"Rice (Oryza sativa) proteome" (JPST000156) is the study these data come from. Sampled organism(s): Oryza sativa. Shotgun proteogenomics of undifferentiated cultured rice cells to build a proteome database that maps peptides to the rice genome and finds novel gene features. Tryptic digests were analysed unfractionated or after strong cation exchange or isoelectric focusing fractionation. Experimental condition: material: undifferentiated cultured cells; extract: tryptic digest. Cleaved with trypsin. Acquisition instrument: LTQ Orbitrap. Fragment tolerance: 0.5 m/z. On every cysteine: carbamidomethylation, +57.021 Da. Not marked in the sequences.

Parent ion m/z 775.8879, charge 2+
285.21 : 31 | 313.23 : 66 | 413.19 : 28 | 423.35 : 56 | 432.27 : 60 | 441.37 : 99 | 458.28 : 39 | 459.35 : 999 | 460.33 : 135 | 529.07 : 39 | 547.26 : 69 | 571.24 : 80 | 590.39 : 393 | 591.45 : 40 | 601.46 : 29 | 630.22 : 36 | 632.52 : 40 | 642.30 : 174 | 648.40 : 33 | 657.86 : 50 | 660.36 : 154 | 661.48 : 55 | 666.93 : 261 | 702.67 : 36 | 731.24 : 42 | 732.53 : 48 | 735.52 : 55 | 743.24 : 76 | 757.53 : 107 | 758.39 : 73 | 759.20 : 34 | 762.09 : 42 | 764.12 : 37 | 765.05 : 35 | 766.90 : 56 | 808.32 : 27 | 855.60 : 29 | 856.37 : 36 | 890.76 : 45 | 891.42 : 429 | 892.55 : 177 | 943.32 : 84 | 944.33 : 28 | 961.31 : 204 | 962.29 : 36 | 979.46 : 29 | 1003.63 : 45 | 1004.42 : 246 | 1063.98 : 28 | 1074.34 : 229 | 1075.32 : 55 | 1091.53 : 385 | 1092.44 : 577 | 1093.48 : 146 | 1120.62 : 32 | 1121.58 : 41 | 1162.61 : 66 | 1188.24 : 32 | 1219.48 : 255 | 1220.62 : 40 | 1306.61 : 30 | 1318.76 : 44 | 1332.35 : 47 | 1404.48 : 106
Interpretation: AFIGASLDWMPSGAK (confidence 99%)
Theoretical neutral mass: 1549.7599 Da
Matched intensity: 77%
Backbone bonds with an ion: 9 of 14
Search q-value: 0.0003
Fragment ions: a5+ 432.27; y5-H2O+ 441.37; y5+ 459.35; b6+ 547.26; y6+ 590.39; y6+ 13C 591.45; b7-H2O+ 642.30; b7+ 660.36; b7+ 13C 661.48; y13++ 666.93; b8-H2O+ 757.53; precursor-H2O++ 766.90; y8+ 891.42; y8+ 13C 892.55; b9-H2O+ 943.32; b9-H2O+ 13C 944.33; b9+ 961.31; b9+ 13C 962.29; y9+ 1004.42; b10-H2O+ or y10-NH3+ 1074.34; y10+ 1091.53; b10+ 1092.44; b10+ 13C 1093.48; y11+ 1162.61; y12+ 1219.48; y12+ 13C 1220.62; b14+ 1404.48